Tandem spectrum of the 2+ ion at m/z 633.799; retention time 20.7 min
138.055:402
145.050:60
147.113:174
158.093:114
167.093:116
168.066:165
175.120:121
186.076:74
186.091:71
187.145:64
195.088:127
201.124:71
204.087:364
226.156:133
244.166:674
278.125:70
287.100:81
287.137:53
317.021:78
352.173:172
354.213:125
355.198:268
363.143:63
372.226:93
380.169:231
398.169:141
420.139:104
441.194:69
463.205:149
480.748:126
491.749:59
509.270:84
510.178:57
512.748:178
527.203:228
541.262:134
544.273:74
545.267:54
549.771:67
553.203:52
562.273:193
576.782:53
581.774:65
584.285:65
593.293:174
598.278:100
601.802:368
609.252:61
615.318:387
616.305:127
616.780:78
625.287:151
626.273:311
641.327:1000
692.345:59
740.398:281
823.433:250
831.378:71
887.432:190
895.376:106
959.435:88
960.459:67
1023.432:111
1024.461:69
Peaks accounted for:
ion	m/z
y1+ +K	147.113
y2+ +P	244.166
y3+ +Q	372.226
y5+ +GD	544.273
y6+ +P	641.327
y7+ +V	740.398
y8+ +M[+15.9949]	887.432
y9++ +H	512.748
y10++ +G	541.262
y11++ +A	576.782
b2+ +NA	186.091
b4+ +GH	380.169
b5+ +M[+15.9949]	527.203
b6+ +V	626.273
b9+ +PGD	895.376
b10+ +Q	1023.432
y2-H2O+	226.156
y3-H2O+	354.213
y3-NH3+	355.198
y8-CH4SO+	823.433
y9-CH4SO++	480.748
b4-NH3+	363.143
b5-CH4SO+	463.205
b5-NH3+	510.178
b6-CH4SO+	562.273
b6-NH3+	609.252
b9-CH4SO+	831.378
b10-CH4SO+	959.435
a2+	158.093
a4+	352.173
a6+	598.278
parent-CH4SO++	601.802
parent-NH3++	625.287
internal GH-CO	167.093
internal GH	195.088
internal PGDQ	398.169
internal GHM[+15.9949]V	441.194
Assignment: NAGHM[+15.9949]VPGDQPK
Confidence: 0.99
Modified residues: oxidation on M5 | Monoisotopic mass: 1265.5823 Da | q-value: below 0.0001 | Protein's organism: Bombyx mori | Residues the ladder does not order: G8-D9

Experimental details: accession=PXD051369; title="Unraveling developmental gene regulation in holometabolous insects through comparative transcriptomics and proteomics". Organism: Bombyx mori. Sample details: material: whole animal; time: pupa, day 3 post-pupation; stage: pupa. Cleavage enzyme: trypsin. Recorded with HCD fragmentation (instrument: Orbitrap Exploris 480).